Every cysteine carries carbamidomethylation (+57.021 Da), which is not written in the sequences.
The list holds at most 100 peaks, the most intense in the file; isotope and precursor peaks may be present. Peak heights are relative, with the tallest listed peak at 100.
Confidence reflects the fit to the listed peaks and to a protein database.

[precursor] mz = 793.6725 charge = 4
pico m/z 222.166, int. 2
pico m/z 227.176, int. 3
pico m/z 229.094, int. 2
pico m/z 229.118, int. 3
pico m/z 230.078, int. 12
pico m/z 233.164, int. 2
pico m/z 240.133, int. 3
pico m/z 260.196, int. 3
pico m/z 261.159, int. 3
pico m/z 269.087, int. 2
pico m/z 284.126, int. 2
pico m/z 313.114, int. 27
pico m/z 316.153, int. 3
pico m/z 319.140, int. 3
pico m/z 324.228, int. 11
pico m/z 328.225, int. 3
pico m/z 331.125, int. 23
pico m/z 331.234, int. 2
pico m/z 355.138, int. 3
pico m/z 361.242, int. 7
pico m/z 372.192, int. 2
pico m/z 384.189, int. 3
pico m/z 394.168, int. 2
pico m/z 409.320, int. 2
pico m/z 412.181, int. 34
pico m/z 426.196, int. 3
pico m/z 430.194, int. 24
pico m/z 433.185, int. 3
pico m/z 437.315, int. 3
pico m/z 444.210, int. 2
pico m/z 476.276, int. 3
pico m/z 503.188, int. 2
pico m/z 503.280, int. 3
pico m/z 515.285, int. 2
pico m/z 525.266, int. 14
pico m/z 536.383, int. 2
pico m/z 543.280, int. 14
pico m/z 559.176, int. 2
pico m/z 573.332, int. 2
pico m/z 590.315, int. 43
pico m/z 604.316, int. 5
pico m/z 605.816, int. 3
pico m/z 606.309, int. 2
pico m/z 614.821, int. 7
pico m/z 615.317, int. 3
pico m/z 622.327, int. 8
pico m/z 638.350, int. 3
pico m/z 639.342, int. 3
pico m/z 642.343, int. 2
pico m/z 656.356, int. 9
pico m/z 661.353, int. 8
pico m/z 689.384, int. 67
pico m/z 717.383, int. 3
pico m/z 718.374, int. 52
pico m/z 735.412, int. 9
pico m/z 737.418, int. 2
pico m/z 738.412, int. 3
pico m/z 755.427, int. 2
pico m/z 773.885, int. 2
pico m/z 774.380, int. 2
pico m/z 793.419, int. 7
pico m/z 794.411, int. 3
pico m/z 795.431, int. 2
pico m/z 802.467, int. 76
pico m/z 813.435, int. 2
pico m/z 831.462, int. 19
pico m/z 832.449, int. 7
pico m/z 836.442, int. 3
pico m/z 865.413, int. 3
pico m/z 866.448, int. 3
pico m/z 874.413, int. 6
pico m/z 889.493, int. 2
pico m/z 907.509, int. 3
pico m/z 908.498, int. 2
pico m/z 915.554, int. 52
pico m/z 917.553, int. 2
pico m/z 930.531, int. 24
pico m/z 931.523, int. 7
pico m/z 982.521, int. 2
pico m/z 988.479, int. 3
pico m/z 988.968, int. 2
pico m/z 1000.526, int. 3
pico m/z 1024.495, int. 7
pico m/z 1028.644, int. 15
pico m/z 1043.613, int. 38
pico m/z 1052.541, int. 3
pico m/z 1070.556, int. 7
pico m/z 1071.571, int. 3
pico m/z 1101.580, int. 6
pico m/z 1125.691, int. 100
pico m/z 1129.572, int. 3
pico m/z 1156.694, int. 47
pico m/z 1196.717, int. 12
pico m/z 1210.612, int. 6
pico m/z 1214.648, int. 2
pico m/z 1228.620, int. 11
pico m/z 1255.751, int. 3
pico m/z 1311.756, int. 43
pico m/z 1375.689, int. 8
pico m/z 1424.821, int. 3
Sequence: EKNIHITAYSAFGNNSIDAPLLLVNDTIK (0.99)
Formula: C142H227N37O45
Intensity explained: 68%
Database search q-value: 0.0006
Observed mass: 3170.661 Da
Marked peaks: LL internal 227.18, NN internal 229.09, ID internal 229.12, ND internal 230.08, b2-H2O 240.13, y2 260.20, DAP internal 284.13, NDT-H2O internal 313.11, SID internal 316.15, FGN internal 319.14, PLL internal 324.23, NDT internal 331.13, y3 361.24, b3 372.19, NSID internal 430.19, FGNN internal 433.19, PLLL internal 437.32, NDTI internal 444.21, y4 476.28, PLLLV internal 536.38, y5 590.32, b5-H2O 604.32, b11-H2O^2+ 605.82, b11-NH3^2+ 606.31, b11^2+ 614.82, b11^2+ 13C 615.32, b5 622.33, y6 689.38, b6-NH3 718.37, b6 735.41, b14^2+ 773.89, b14^2+ 13C 774.38, y7 802.47, b16-H2O^2+ 865.41, b16^2+ 874.41, b8-H2O 889.49, b8 907.51, y8 915.55, b18^2+ 988.48, y9 1028.64, b9-H2O 1052.54, b9 1070.56, y10 1125.69, y11 1196.72, b11-H2O 1210.61, b11 1228.62, y12 1311.76, b12 1375.69, y13 1424.82

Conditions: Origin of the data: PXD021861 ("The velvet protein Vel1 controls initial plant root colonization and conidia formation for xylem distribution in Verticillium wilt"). Material from Verticillium dahliae JR2 was analysed. The sample: strain: JR2; material: mycelium; medium: potato dextrose medium; time: 72 h growth; extract: GFP-Trap affinity pull-down. The proteins underwent trypsin digestion. Spectrometer: Q Exactive HF. Fragment m/z values are singly charged equivalents where a charge could be assigned, and as recorded otherwise.